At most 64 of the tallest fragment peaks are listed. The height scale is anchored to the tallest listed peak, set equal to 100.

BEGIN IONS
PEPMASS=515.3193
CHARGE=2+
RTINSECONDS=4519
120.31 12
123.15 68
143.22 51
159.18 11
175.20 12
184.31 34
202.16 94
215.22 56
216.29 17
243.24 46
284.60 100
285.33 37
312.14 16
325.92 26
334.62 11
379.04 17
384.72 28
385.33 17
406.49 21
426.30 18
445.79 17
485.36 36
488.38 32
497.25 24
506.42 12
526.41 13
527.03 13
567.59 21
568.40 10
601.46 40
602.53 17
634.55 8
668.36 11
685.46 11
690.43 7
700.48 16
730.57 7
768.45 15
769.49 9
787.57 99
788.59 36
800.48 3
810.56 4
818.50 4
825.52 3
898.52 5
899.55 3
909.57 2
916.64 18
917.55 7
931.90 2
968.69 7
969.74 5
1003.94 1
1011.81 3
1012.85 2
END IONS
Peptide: LESVLSLLR
Confidence: 0.99
Share of listed intensity explained: 35%
Bonds covered: 6 of 8
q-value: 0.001
Measured neutral mass: 1028.624 Da
Stretches of unproven order: S6-L8
Peak assignments: y1 +R = 175.20; y4 +SLL = 488.38; y5 +L = 601.46; y6 +V = 700.48; y7 +S = 787.57; y8 +E = 916.64; b2 +LE = 243.24; y7-H2O++ = 385.33; y8-H2O = 898.52; b3-H2O = 312.14; a2 = 215.22; p-H2O++ = 506.42; y5 isotope = 602.53; y7 isotope = 788.59; y8 isotope = 917.55

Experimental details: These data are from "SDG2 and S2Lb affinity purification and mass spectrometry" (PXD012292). The material is from Arabidopsis thaliana. Experimental condition: material: seedlings; time: 10 days old. The peptides come from proteins digested with trypsin. Acquired on Orbitrap Fusion. The fragment scans are low resolution (about ±0.5 m/z).